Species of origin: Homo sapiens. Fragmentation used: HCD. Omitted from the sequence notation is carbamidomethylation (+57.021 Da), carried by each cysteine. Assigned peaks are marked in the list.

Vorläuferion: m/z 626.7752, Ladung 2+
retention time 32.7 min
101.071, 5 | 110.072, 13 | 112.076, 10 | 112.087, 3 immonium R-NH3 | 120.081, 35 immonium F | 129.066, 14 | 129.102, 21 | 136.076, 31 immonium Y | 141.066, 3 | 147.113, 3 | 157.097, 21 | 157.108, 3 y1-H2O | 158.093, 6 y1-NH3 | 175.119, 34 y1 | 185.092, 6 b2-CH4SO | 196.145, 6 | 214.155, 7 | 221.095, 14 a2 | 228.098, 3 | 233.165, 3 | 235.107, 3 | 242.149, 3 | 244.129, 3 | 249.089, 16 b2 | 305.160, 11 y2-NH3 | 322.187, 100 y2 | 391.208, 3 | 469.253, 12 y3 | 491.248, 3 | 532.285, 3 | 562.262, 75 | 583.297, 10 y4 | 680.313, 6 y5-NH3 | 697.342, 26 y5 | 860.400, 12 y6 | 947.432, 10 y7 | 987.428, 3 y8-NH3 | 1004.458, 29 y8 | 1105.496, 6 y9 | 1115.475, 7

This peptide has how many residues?
Residues: 10.

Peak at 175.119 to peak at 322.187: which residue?
The difference is 147.068, which corresponds to phenylalanine (F), residue mass 147.068.

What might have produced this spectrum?
M[Oxidation]TGSYNNFFR
Est. probability: 99%

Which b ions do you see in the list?
b2.

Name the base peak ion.
The identity of the m/z 322.187 peak is y2: the last 2 residues (FR), charge 1+.